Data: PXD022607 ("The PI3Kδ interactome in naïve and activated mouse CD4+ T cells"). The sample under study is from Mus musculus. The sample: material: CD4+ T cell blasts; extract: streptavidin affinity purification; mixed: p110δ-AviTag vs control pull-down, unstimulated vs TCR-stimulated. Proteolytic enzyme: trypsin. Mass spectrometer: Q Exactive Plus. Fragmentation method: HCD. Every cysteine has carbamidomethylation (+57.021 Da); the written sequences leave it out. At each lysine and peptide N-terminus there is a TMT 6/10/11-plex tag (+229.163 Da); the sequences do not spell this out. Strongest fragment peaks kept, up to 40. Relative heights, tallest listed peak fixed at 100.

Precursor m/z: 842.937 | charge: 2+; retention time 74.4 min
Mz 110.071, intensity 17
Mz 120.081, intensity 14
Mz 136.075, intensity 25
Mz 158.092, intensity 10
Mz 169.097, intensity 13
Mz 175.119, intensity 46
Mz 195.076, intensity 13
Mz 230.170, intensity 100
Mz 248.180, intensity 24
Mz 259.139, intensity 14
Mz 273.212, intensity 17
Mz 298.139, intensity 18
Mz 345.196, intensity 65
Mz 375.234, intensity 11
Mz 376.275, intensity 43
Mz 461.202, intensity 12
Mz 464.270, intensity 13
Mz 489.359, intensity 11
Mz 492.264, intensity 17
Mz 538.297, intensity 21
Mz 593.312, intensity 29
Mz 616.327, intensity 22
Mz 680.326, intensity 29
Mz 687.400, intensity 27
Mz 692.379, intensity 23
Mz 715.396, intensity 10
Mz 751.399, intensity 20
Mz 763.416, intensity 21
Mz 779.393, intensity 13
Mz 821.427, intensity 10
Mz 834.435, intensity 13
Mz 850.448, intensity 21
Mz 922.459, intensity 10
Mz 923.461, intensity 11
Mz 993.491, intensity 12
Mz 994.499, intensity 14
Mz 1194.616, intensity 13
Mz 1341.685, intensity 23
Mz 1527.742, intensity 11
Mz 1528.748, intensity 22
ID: DFTVASP(+15.99)AEFVTR
Probability correct: 45%
Runners-up: other, probability 55%
Neutral mass: 1683.859 Da
Fragment annotation:
120.08,Imm-F
158.09,y1-NH3
175.12,y1
230.17,whole tag
259.14,y2-NH3
345.20,b1
375.23,y3
461.20,int(P(+15.99)AEF)
464.27,a2
492.26,b2
593.31,b3
692.38,b4
763.42,b5
850.45,b6
922.46,y8
923.46,y8 isotope
993.49,y9
994.50,y9 isotope